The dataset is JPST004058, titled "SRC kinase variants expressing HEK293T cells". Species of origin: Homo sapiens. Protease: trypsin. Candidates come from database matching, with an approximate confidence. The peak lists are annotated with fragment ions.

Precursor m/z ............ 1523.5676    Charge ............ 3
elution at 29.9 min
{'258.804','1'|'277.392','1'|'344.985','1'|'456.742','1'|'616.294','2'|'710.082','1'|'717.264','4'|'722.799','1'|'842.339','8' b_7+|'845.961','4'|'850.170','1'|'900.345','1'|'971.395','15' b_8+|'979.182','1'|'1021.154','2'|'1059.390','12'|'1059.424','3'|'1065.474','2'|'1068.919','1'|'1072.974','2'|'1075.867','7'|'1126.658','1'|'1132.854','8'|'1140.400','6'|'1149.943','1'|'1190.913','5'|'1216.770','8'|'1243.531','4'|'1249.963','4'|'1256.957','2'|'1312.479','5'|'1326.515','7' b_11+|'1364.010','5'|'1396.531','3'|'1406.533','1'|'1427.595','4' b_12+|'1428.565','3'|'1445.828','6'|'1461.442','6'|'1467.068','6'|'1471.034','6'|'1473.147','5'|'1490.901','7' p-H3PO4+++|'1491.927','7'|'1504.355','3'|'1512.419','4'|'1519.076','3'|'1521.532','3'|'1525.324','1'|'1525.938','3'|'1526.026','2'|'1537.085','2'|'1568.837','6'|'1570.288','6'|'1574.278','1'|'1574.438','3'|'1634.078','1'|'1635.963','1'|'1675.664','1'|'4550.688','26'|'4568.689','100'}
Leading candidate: VEEEPEEEPEETAEDTTEDTEQDEDEEMDVGTDEEEET(+79.97)A
Certainty: 0.15
Other candidates: VEEEPEEEPEETAEDTTEDTEQDEDEEMDVGT(+79.97)DEEEETA, probability 0.10; VEEEPEEEPEETAEDTTEDT(+79.97)EQDEDEEMDVGTDEEEETA, probability 0.10; VEEEPEEEPEETAEDTT(+79.97)EDTEQDEDEEMDVGTDEEEETA, probability 0.10; something unlisted, probability 0.55
Neutral mass: 4567.681 Da